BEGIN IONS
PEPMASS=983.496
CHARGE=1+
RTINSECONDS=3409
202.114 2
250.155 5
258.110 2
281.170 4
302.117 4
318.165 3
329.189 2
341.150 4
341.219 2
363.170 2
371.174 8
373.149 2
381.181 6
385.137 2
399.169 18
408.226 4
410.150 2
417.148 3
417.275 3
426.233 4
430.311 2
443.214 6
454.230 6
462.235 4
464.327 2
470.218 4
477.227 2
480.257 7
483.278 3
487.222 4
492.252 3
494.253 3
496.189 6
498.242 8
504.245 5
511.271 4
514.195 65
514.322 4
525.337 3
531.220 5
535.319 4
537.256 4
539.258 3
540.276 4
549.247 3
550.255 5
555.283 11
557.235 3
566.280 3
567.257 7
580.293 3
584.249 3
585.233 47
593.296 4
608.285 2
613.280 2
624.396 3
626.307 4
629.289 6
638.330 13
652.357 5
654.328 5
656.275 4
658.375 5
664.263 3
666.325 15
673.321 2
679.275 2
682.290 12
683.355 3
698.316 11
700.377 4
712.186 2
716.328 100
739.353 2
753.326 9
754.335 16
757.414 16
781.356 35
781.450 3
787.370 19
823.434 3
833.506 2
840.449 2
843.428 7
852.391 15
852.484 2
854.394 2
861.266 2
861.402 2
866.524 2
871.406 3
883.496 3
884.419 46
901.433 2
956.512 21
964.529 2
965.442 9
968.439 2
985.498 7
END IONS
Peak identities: 318.17 = y3 | 504.25 = y4 | 716.33 = y6 | 787.37 = y7 | 884.42 = y8 | 480.26 = b5 | 666.33 = b6 | 781.36 = b7 | 852.39 = b8 | 698.32 = y6-H2O | 462.24 = b5-H2O | 638.33 = a6 | 373.15 = internal WDA | 381.18 = internal PAPD | 399.17 = internal PDW | 417.15 = internal DWD | 514.20 = internal PDWD | 567.26 = internal PAPDW | 585.23 = internal PDWDA | 682.29 = internal PAPDWD
Shortlist: {"VPAPDWDAL": 0.99}
Modifications: none; Formula: C46H66N10O14; Calculated mass: 982.4760 Da; Matched intensity: 56%; Bonds covered: 7 of 8; Taxon: Homo sapiens; Precursor neutral mass: 982.489 Da; Order not shown by the fragments: P4-D5

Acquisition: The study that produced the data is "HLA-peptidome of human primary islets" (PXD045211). Sample organism: Homo sapiens. Sample details: material: pancreatic islets; clinical group: non-diabetic donor; treatment: none (untreated); extract: HLA class I-bound peptides (W6/32 immunoprecipitation). These peptides were analyzed without prior protease digestion. Instrument: timsTOF SCP.